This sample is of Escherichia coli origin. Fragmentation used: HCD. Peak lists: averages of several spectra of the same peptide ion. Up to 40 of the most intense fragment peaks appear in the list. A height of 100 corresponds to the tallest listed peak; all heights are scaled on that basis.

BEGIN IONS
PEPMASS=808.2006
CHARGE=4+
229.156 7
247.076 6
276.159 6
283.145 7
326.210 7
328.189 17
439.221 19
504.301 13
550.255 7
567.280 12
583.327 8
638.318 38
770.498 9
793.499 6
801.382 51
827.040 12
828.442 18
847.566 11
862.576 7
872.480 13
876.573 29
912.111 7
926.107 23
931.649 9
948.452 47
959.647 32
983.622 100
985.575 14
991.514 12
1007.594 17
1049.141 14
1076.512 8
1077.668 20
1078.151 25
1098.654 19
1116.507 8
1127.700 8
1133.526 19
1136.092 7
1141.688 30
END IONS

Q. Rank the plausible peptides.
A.
- IVIRPLPGLPVIRDLVVDMGQFYAQYEK [0.99]

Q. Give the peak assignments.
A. {"276.159": "y_2", "439.221": "y_3", "567.280": "y_4", "638.318": "y_5", "801.382": "y_6", "948.452": "y_7", "1076.512": "y_8", "1133.526": "y_9", "1136.092": "y_19++", "959.647": "b_9", "770.498": "b_14++", "827.040": "b_15++", "876.573": "b_16++", "926.107": "b_17++", "983.622": "b_18++", "1049.141": "b_19++", "1077.668": "b_20++", "1141.688": "b_21++", "550.255": "y_4-NH3", "1116.507": "y_9-NH3", "931.649": "a_9", "247.076": "internal DM", "328.189": "internal DLV", "1078.151": "b_20++ 13C"}

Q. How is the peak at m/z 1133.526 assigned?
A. The m/z 1133.526 peak is y_9, meaning the last 9 residues (GQFYAQYEK), charge 1+.

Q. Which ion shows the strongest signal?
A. m/z 983.622, ion b_18++, the first 18 residues (IVIRPLPGLPVIRDLVVD), charge 2+.

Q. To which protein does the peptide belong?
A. Succinate dehydrogenase iron-sulfur subunit (sdhB, P07014), residues 89 to 116.